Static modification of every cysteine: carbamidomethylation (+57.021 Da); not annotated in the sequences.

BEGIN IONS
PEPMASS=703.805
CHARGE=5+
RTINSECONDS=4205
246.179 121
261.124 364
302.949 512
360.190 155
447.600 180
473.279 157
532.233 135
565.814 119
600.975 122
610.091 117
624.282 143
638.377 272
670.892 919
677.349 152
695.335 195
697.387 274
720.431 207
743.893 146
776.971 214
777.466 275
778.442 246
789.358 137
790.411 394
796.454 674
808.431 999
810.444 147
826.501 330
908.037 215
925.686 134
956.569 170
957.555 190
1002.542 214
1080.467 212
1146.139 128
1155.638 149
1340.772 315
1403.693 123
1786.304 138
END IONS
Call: HQQTVTIPPKSSLSVPYVIVPLKTGLQEVEVK [0.90]
Modifications: none
Calculated monoisotopic mass: 3513.9811 Da
Intensity explained: 60%
Precursor neutral mass: 3513.989 Da
Order taken from the database: H1-T6, S11-V15, P21-E30, V31-K32
Annotated peaks: 808.431 = b7; 670.892 = y12^2; 790.411 = b7-H2O; 261.124 = int(PY); 826.501 = y15^2; 1340.772 = y12; 777.466 = y14^2 isotope; 908.037 = y16^2; 1002.542 = b9; 776.971 = y14^2; 720.431 = y13^2; 695.335 = b6; 447.600 = y12^3; 956.569 = y17^2; 473.279 = int(PYVI); 360.190 = int(VPY); 677.349 = b6-H2O; 743.893 = b14-H2O^2; 246.179 = y2; 565.814 = b10^2

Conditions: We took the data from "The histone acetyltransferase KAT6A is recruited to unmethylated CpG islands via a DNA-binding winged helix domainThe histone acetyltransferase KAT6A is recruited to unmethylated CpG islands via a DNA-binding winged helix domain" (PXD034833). Origin (species): Homo sapiens. Sample conditions: strain: HEK293; material: cells; extract: FLAG immunoprecipitation. Proteolysis was carried out with trypsin. These are HCD spectra acquired on Q Exactive HF.